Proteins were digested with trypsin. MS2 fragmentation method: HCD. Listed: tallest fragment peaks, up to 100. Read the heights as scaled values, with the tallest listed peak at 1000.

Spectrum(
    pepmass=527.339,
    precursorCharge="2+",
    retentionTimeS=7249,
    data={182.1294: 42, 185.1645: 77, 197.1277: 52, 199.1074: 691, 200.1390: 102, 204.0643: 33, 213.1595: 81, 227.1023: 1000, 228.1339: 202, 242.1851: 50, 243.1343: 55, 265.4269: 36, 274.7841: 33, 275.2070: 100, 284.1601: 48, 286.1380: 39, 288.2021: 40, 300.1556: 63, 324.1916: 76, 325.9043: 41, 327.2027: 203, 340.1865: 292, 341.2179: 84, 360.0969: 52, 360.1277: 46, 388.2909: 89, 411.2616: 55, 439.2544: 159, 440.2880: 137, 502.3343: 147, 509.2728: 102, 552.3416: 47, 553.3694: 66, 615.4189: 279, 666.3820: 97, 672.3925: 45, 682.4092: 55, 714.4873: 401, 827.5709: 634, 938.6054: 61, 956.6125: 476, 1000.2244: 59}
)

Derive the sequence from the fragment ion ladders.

Precursor record: m/z 527.339 | charge 2+ | neutral mass 1052.663 Da.

y ladder, read from the C-terminal end, beginning with water plus a proton (19.018):
y2 275.2070: +256.1892 = a mass that would fit K + K
y3 388.2909: +113.0839 = L/I
y4 502.3343: +114.0434 = N
y5 615.4189: +113.0846 = L/I
y6 714.4873: +99.0684 = V
y7 827.5709: +113.0836 = L/I
y8 956.6125: +129.0416 = E
Interval from the last y ion to the full peptide (MH+): 97.06 = P

Series: b; read from: N-terminus; start: a proton (1.007):
b2 227.1023: +226.0950 = a gap (could be E + P, in either order)
b3 340.1865: +113.0842 = L/I
b4 439.2544: +99.0679 = V
b5 552.3416: +113.0872 = L/I
b6 666.3820: +114.0404 = N
(MH+ - H2O) less the final b ion: 369.28 = a stretch that the mass alone does not identify

Sequence with mass gaps: PELVLNL[256.1892 Da]. Leu and Ile weigh the same, so both are written L.

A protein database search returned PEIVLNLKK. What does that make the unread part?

256.1892: KK, 256.190 by calculation
Calculated mass 1052.659 Da; observed 1052.663 Da.

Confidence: 99%
Fragment matches: 185.1645 -> internal-IV-CO, 199.1074 -> a2, 200.1390 -> internal-LN-CO, 213.1595 -> internal-IV, 227.1023 -> b2, 228.1339 -> internal-LN, 242.1851 -> internal-LK, 243.1343 -> internal-EI, 275.2070 -> y2, 327.2027 -> internal-VLN, 340.1865 -> b3, 341.2179 -> internal-LNL, 388.2909 -> y3, 411.2616 -> a4, 439.2544 -> b4, 440.2880 -> internal-IVLN, 502.3343 -> y4, 552.3416 -> b5, 615.4189 -> y5, 666.3820 -> b6, 714.4873 -> y6, 827.5709 -> y7, 938.6054 -> y8-H2O, 956.6125 -> y8